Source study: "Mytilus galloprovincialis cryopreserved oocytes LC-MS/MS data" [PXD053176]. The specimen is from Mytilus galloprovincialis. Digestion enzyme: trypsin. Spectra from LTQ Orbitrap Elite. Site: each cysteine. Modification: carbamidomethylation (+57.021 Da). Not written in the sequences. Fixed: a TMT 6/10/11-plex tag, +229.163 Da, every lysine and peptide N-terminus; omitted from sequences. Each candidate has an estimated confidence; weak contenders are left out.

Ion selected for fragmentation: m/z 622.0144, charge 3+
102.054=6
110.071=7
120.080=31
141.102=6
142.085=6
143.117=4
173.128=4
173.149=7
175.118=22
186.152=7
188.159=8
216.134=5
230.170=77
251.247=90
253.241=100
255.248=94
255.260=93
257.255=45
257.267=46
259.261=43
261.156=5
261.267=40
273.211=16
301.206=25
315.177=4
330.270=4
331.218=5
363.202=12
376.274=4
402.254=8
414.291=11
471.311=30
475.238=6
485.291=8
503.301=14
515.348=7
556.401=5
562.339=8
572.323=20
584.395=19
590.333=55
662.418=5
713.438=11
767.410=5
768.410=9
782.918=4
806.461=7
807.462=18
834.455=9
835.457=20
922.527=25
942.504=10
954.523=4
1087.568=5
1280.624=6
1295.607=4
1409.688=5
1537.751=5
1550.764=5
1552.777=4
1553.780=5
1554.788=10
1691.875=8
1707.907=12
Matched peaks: imm(E) at 102.05 | imm(F) at 120.08 | y(1) at 175.12 | whole tag at 230.17 | a(1) at 273.21 | b(1) at 301.21 | b(2) at 414.29 | b(3) at 471.31 | y(2)-NH3 at 515.35 | a(4) at 556.40 | b(4) at 584.40 | y(3)-NH3 at 662.42 | b(5) at 713.44 | y(5) at 922.53 | b(7) at 942.50
Suggested sequence: ALGLENDNEFKR
Confidence in the match: very high, 99%
Chemical formula: C76[13C]8H136N20[15N]2O25; Calculated monoisotopic mass: 1863.0256 Da; Precursor mass error: -2.3 ppm; Cleavages seen: 7 of 11; Organism: Mytilus galloprovincialis; Measured neutral mass: 1863.021 Da; Residues whose order the peaks leave open: N6-D7, N8-K11